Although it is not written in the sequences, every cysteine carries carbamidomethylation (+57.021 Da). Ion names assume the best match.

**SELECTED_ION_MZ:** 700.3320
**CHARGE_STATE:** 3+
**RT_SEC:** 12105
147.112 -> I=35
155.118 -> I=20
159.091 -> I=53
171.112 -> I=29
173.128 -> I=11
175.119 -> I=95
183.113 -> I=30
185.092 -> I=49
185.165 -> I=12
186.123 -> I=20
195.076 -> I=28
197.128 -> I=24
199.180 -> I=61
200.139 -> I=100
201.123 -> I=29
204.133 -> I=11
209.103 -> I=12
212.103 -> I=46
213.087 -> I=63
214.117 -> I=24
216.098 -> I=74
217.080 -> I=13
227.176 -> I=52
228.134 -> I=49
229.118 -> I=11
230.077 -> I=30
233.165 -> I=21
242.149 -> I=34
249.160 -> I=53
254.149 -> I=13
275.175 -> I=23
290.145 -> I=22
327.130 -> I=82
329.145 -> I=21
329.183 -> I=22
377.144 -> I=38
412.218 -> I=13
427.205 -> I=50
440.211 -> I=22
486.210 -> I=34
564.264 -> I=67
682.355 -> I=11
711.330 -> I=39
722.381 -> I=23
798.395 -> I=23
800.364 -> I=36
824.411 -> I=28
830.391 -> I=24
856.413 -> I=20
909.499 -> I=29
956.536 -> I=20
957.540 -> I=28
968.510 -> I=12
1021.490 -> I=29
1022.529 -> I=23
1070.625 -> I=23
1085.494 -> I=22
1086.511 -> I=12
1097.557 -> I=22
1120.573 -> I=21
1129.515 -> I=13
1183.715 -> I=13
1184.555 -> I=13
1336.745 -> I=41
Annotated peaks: 175.119 y1, 185.092 a2, 195.076 b2-H2O, 213.087 b2, 290.145 y2, 327.130 b3, 329.145 int. NDV, 377.144 int. FND, 412.218 a4, 427.205 y3, 440.211 b4, 564.264 y4, 711.330 y5, 824.411 y6, 830.391 y13++, 1021.490 y8-CH4SO, 1085.494 y8, 1184.555 y9
Plausible peptides:
1. DPNLFNDVVNM(ox)LFHHDR 0.99
Elemental formula: C92H135N27O28S
Theoretical neutral mass: 2097.9691 Da
Error: +2.4 ppm
Bond coverage: 11 of 16

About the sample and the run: The sample material stems from Taeniopygia guttata. For digestion, trypsin was used. Instrument and fragmentation method: Q Exactive, HCD.